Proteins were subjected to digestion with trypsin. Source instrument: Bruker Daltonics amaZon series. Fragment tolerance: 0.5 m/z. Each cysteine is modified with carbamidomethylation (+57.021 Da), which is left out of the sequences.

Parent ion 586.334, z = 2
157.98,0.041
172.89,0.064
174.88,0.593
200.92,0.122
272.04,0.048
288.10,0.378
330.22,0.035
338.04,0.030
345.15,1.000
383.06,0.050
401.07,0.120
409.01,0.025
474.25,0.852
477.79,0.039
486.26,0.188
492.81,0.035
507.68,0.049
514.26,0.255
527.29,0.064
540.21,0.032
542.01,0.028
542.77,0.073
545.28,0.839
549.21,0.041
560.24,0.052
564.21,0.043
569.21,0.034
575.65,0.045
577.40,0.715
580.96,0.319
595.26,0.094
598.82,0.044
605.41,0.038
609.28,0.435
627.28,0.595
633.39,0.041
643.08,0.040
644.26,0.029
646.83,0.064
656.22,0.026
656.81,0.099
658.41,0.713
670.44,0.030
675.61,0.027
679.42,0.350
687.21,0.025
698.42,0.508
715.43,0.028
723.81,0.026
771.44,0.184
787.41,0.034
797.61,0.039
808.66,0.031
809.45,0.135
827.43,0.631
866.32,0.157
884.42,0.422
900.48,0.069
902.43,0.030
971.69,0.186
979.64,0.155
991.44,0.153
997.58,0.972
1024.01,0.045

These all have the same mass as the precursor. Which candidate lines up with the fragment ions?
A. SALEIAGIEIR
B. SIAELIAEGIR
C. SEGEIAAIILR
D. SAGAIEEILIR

Candidate B, SIAELIAEGIR.

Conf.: 99%
Peaks accounted for:
- 157.98: y1-NH3
- 200.92: b2
- 272.04: b3
- 288.10: y2
- 345.15: y3
- 401.07: b4
- 474.25: y4
- 486.26: y9++ or a5
- 514.26: b5
- 527.29: y5-H2O
- 542.77: y10++
- 545.28: y5
- 577.40: precursor-H2O++
- 627.28: b6
- 658.41: y6
- 698.42: b7
- 771.44: y7
- 809.45: b8-H2O
- 827.43: b8
- 866.32: b9-H2O
- 884.42: b9
- 900.48: y8
- 971.69: y9
- 979.64: b10-H2O
- 997.58: b10